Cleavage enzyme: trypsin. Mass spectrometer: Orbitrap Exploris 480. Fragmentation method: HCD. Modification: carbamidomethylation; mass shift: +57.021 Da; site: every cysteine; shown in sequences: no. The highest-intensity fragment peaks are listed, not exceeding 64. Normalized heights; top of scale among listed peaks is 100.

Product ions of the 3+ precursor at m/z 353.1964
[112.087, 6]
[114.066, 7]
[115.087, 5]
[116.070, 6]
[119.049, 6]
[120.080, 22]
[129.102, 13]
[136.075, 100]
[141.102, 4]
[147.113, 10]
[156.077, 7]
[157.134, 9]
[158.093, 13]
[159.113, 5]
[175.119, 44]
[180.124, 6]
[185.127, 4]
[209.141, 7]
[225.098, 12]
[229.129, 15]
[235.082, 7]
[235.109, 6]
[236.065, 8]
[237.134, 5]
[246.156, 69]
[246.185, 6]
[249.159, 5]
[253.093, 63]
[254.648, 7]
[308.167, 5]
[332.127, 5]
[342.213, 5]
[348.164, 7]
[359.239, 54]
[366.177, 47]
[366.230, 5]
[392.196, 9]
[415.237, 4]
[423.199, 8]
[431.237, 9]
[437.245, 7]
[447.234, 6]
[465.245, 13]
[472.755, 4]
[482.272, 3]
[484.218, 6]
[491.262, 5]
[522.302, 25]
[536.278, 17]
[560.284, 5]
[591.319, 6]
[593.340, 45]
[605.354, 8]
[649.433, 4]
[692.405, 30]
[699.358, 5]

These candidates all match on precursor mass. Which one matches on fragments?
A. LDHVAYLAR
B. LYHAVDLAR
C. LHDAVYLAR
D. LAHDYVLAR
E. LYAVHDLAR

Select A (LDHVAYLAR). Ion types: b and y; matched: 12 for A, 6 for B, 10 for C, 7 for D and 6 for E.

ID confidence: 0.99
Fragment assignments: {"imm R-NH3": 112.09, "imm Y": 136.08, "int(LA-CO)": 157.13, "y1-NH3": 158.09, "y1": 175.12, "y3(2+)": 180.12, "int(LA)": 185.13, "int(HV-CO)": 209.14, "int(DH-CO)": 225.10, "y2-NH3": 229.13, "int(AY)": 235.11, "int(HV)": 237.13, "y2": 246.16, "int(DH)": 253.09, "y3-NH3": 342.21, "b3-H2O": 348.16, "y3": 359.24, "b3": 366.18, "y7(2+)": 415.24, "int(DHVA)": 423.20, "b4-H2O": 447.23, "b4": 465.25, "y8(2+)": 472.76, "y4": 522.30, "b5": 536.28, "y5": 593.34, "y6": 692.41}